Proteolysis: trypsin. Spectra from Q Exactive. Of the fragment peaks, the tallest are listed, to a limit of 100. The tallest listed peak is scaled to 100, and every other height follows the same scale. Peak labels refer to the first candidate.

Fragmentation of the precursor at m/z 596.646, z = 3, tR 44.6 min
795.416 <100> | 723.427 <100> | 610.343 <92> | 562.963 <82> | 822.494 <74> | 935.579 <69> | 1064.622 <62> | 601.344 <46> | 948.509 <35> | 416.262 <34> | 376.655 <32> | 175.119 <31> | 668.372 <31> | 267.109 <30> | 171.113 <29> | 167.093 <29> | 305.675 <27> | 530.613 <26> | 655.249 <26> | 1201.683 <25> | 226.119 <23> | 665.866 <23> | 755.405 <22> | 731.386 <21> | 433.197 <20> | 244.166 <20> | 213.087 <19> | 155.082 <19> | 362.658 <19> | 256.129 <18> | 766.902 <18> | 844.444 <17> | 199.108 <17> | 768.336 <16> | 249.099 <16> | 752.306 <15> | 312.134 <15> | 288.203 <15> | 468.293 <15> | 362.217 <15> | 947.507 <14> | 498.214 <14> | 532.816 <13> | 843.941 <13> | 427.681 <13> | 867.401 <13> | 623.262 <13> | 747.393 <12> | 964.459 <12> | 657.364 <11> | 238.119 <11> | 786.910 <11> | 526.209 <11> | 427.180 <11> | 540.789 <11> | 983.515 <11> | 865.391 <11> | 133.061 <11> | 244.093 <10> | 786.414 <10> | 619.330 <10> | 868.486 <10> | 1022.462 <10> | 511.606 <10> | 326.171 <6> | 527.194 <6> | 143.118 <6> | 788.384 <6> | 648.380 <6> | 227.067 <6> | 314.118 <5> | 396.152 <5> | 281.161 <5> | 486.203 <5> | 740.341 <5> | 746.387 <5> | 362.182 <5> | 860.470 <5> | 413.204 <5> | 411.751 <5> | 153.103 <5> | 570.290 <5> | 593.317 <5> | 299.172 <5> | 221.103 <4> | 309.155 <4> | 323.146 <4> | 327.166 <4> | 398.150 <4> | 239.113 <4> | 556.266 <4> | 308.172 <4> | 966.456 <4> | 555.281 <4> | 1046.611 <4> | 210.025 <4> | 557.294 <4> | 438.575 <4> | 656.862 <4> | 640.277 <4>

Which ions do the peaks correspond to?
795.416 (y13(2+)), 723.427 (y5), 610.343 (y4), 562.963 (y14(3+)), 822.494 (y6), 935.579 (y7), 1064.622 (y8), 601.344 (y9(2+)), 416.262 (y3), 175.119 (y1), 267.109 (int EH), 171.113 (a2), 305.675 (y4(2+)), 530.613 (y13(3+)), 1201.683 (y9), 226.119 (int PGA), 665.866 (y10(2+)), 731.386 (y11(2+)), 155.082 (int PG), 362.658 (b7(2+)), 256.129 (b3), 766.902 (y12(2+)), 844.444 (y14(2+) 13C), 199.108 (b2), 249.099 (int EH-H2O), 288.203 (y2), 468.293 (y7(2+)), 362.217 (y5(2+)), 532.816 (y8(2+)), 843.941 (y14(2+)), 623.262 (int PGAMEH), 238.119 (b3-H2O), 786.910 (y13-H2O(2+) 13C), 427.180 (b8(2+)), 786.414 (y13-H2O(2+)), 511.606 (y12(3+)), 527.194 (int MEHE), 396.152 (int EHE), 486.203 (int PGAME), 411.751 (y6(2+)), 593.317 (y4-NH3), 299.172 (a4), 309.155 (b4-H2O), 323.146 (int H[Carbamidomethyl]Q), 327.166 (b4), 398.150 (int MEH), 239.113 (int EH-CO), 308.172 (int LH[Carbamidomethyl]), 1046.611 (y8-H2O), 656.862 (y10-H2O(2+))

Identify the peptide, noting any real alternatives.
1. TPGAMEHELVLH[Carbamidomethyl]QLR | 90%